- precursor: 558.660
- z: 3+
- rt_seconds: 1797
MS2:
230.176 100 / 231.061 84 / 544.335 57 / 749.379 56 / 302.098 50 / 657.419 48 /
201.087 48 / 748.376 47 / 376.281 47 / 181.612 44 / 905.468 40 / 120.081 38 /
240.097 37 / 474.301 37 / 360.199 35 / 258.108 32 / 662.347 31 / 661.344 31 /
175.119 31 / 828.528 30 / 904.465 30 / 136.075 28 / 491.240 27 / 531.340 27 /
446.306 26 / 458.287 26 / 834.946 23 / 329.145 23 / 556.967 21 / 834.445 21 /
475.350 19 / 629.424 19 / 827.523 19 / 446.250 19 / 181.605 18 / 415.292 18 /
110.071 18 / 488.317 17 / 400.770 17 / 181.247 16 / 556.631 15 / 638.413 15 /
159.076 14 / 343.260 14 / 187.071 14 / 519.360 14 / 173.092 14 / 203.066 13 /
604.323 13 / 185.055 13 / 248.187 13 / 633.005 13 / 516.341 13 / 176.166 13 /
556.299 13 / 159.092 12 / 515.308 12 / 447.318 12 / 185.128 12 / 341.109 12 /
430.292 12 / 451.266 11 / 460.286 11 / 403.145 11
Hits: {"K(tmt)GEILGVSGLMGAGR": "almost certain"}
Theoretical neutral mass: 1672.9497 Da
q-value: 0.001
From protein: Ribose import ATP-binding protein RbsA 1 (rbsA1, Q8XAW7)
Residues: 277-291
Protein's organism: Escherichia coli
Order not fixed by the main ion series: K1-G2, G12-G14
Marked peaks:
175.12 y1
360.20 y4
415.29 b2
491.24 y5
516.34 a3
544.34 b3
604.32 y6
657.42 b4
661.34 y7
748.38 y8
827.52 b6
904.47 y10

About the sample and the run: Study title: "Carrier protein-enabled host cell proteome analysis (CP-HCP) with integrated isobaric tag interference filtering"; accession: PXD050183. Sample origin: Escherichia coli. Sample conditions: strain: DH5-alpha; material: cell lysate digest; medium: LB broth. Cleavage enzyme: trypsin. The instrument in this experiment was Orbitrap Fusion; ions were fragmented by HCD.